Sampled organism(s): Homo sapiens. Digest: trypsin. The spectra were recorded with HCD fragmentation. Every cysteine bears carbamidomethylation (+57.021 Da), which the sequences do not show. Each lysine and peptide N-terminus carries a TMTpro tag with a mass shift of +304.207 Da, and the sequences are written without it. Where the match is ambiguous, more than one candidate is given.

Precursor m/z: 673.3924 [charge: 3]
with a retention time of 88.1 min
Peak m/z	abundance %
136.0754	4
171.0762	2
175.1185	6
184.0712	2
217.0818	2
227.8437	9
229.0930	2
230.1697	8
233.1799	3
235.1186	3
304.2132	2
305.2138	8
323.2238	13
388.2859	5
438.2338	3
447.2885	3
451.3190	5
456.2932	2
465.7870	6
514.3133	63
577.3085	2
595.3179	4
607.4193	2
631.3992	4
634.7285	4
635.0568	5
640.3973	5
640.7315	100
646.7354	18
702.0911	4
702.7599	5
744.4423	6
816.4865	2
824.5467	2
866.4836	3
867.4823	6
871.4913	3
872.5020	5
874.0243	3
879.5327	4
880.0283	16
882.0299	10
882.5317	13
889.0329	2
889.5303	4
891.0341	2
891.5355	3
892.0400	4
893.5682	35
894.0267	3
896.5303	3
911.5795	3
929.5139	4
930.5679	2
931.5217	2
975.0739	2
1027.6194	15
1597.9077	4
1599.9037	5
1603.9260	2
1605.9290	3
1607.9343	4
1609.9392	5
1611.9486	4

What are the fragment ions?
y2++ (304.2132) | cleaved tag (305.2138) | b3-H3PO4++ (447.2885) | y1+ (451.3190) | y5++ (465.7870) | y6++ (514.3133) | internal PPPER (577.3085) | y2+ (607.4193) | precursor-H3PO4+++ (640.7315) | y4-NH3+ (816.4865) | b2+ (824.5467) | b3-H3PO4+ (893.5682) | y5+ (930.5679) | y6+ (1027.6194)

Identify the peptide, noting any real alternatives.
SKS[+79.9663]PPPERK
Assignment confidence: 99%